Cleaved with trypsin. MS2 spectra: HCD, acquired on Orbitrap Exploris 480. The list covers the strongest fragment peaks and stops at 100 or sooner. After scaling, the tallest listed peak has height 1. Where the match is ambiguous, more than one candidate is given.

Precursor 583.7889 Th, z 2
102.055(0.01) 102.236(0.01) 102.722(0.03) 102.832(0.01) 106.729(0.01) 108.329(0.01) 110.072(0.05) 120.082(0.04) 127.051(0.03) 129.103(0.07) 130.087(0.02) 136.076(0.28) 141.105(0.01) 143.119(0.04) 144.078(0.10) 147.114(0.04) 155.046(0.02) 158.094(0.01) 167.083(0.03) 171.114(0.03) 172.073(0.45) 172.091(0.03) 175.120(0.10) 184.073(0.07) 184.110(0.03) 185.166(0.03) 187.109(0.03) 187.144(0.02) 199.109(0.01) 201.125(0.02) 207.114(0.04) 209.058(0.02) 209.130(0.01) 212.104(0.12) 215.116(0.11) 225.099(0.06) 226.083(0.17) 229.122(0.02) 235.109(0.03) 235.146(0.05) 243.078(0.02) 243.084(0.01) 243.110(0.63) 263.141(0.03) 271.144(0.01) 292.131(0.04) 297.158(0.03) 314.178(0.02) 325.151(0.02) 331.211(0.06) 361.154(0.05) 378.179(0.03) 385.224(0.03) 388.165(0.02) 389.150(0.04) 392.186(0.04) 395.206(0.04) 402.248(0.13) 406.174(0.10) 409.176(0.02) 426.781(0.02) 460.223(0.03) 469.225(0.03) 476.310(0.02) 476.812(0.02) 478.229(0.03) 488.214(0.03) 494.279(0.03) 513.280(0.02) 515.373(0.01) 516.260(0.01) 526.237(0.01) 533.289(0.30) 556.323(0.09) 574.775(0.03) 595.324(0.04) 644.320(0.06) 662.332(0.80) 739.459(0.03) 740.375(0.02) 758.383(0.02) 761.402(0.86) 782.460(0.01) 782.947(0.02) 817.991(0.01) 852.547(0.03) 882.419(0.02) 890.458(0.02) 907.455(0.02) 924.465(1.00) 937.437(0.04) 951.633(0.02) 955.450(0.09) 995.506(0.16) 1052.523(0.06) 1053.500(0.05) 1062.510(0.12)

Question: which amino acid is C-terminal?
Residue: arginine (R).

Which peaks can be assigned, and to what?
y1 +R = 175.120; y3 +GV = 331.211; y4 +A = 402.248; y5 +M = 533.289; y6 +E = 662.332; y7 +V = 761.402; y8 +Y = 924.465; y9 +A = 995.506; y10 +G = 1052.523; b2 +NG = 172.073; b3 +A = 243.110; b4 +Y = 406.174; y1-NH3 = 158.094; y4-NH3 = 385.224; y5-NH3 = 516.260; y6-H2O = 644.320; b2-NH3 = 155.046; b3-H2O = 225.099; b3-NH3 = 226.083; b4-H2O = 388.165; b4-NH3 = 389.150; b5-NH3 = 488.214; a2 = 144.078; a3 = 215.116; a4 = 378.179; VE-CO internal = 201.125; AY-CO internal = 207.114; VE internal = 229.122; AY internal = 235.109; YV-CO internal = 235.146; YV internal = 263.141; GAY internal = 292.131; YVE internal = 392.186; immonium E = 102.055; immonium Y = 136.076

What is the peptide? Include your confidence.
1. NGAYVEMAGVR - 99%